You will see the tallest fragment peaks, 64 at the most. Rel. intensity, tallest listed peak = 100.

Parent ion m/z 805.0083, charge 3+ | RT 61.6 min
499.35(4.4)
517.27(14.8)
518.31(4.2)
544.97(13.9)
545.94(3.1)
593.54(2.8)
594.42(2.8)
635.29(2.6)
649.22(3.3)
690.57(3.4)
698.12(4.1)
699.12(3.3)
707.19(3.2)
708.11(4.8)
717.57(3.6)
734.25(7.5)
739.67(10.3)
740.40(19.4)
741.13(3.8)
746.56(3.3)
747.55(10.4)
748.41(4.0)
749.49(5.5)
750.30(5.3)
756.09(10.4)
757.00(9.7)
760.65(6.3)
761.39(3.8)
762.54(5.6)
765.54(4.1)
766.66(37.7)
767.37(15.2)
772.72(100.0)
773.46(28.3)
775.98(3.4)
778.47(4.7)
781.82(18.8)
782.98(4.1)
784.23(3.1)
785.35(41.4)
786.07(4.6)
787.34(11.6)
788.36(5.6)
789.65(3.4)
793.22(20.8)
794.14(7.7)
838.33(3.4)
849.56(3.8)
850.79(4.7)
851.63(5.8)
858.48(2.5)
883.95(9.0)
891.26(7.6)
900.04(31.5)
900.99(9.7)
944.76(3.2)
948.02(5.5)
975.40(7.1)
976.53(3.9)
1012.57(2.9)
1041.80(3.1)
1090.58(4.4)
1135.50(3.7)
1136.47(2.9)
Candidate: RDYGEELRS[+79.9663]PMTSLT[+79.9663]PGESK
P(correct): 65%
Other candidates: RDYGEELRS[+79.9663]PMTS[+79.9663]LTPGESK, probability 10%; RDYGEELRS[+79.9663]PMT[+79.9663]SLTPGESK, probability 10%; RDYGEELRSPMTS[+79.9663]LT[+79.9663]PGESK, probability 5%
Protein match: Synaptotagmin-11 (Syt11, Q9R0N3); Location: 125-144; Organism: Mus musculus; Precursor neutral mass: 2412.003 Da
What each peak is, taking the likeliest candidate:
- 517.27: y5
- 544.97: b9-H3PO4 2+
- 900.04: b15-H3PO4 2+
- 772.72: parent-H3PO4 3+
- 518.31: y5 M+1

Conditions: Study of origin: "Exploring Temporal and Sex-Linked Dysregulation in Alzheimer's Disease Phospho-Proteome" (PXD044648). The specimen is from Mus musculus. Sample conditions: material: hippocampus; time: 9 months of age; extract: TiO2-enriched phosphopeptides. Digestion was done with trypsin. Instrument: LTQ Orbitrap Elite; fragmentation: CID. Fragments were measured at unit resolution, so match them within 0.5 m/z.